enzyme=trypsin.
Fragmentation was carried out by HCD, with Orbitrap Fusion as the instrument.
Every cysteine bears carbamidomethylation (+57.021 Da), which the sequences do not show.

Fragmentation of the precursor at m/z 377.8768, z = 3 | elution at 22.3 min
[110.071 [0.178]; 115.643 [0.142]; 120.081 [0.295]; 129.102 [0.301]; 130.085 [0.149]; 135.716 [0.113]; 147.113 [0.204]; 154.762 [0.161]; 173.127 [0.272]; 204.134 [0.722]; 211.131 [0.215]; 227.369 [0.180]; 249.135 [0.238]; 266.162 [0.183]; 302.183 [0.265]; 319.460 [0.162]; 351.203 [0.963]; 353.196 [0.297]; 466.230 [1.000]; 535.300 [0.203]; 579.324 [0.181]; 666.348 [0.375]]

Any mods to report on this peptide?
No.

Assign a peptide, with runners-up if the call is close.
KHSLSLDFGK
Chance of being right: 99%
Other possibilities: none found

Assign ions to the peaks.
110.07 imm H, 120.08 imm F, 129.10 y1-H2O, 130.09 y1-NH3, 147.11 y1, 204.13 y2, 249.14 b2-NH3, 266.16 b2, 351.20 y3, 353.20 b3, 466.23 y4, 535.30 b5-H2O, 579.32 y5, 666.35 y6